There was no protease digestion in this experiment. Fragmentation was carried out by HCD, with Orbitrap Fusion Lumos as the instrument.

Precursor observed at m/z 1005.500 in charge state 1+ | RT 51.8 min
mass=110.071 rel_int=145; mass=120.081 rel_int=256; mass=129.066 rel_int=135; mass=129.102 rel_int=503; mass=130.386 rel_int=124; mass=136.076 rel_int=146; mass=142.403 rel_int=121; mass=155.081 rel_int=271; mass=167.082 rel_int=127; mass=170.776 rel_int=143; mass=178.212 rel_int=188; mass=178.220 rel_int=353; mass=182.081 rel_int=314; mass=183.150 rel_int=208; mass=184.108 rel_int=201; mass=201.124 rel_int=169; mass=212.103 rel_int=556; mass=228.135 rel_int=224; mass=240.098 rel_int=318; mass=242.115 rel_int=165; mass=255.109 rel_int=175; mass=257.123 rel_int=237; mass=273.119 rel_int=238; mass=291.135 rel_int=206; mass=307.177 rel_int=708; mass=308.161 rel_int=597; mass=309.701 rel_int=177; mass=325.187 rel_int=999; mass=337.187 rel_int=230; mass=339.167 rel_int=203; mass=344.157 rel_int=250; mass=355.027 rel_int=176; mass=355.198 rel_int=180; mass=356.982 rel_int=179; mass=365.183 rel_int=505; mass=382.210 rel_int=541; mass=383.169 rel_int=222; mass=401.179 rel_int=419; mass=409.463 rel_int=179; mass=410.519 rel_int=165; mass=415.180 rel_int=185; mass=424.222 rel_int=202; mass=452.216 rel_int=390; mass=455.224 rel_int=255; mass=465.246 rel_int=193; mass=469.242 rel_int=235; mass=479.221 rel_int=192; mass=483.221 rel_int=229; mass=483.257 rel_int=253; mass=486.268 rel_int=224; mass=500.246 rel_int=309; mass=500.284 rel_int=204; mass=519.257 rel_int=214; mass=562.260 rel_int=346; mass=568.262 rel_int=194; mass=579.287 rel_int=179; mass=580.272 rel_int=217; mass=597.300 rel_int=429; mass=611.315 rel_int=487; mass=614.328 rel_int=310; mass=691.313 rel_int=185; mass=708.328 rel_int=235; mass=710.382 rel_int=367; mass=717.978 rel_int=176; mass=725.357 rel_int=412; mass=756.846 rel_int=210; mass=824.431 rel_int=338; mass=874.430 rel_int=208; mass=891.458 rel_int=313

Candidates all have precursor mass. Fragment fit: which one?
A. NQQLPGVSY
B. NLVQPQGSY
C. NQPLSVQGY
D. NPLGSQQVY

D, that is, NPLGSQQVY.

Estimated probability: 99%
Annotation:
136.076 immonium Y
182.081 y1
184.108 a2
212.103 b2
255.109 internal GSQ-18
273.119 internal GSQ
325.187 b3
344.157 internal SQQ
355.198 internal PLGS
365.183 b4-17
382.210 b4
401.179 internal GSQQ
452.216 b5-17
469.242 b5
483.257 internal PLGSQ
519.257 y4-18
579.287 b6-18
580.272 b6-17
597.300 b6
611.315 internal PLGSQQ
708.328 b7-17
725.357 b7
824.431 b8
874.430 y8-17
891.458 y8